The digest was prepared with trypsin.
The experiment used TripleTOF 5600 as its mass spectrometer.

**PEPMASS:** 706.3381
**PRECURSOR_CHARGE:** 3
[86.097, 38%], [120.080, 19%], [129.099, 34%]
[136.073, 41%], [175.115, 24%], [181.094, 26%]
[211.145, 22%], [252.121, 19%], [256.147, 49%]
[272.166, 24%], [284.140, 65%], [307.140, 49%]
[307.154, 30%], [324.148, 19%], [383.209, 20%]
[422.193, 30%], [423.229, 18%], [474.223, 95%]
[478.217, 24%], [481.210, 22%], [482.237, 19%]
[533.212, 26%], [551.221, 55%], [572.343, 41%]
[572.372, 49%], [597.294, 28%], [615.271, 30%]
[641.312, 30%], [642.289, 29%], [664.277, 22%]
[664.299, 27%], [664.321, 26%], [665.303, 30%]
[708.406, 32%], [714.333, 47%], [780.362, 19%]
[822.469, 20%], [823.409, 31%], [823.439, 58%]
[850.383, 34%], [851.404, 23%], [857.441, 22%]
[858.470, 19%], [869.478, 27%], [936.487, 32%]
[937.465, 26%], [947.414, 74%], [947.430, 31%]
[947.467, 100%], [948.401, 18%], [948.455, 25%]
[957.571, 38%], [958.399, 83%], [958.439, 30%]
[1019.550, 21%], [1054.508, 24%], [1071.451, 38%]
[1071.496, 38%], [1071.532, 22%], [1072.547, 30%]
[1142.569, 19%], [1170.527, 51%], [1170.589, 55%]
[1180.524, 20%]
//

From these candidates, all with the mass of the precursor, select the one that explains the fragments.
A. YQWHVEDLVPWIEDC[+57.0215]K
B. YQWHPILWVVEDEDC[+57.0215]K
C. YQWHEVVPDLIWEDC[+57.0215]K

A, YQWHVEDLVPWIEDC[+57.0215]K. b and y ions that find a matching peak: 12 for A, 4 for B and 7 for C.

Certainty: 99%
What each peak is: 474.223: y7^2+, 958.399: b7, 551.221: y4, 307.140: y2, 714.333: b5, 136.073: imm(Y), 1071.496: b8, 86.097: imm(L/I), 850.383: y6, 947.430: y7, 422.193: b6^2+, 615.271: b4, 664.299: y5, 533.212: y4-H2O, 478.217: b3, 481.210: int(HVED), 383.209: int(VPW), 1142.569: y9-NH3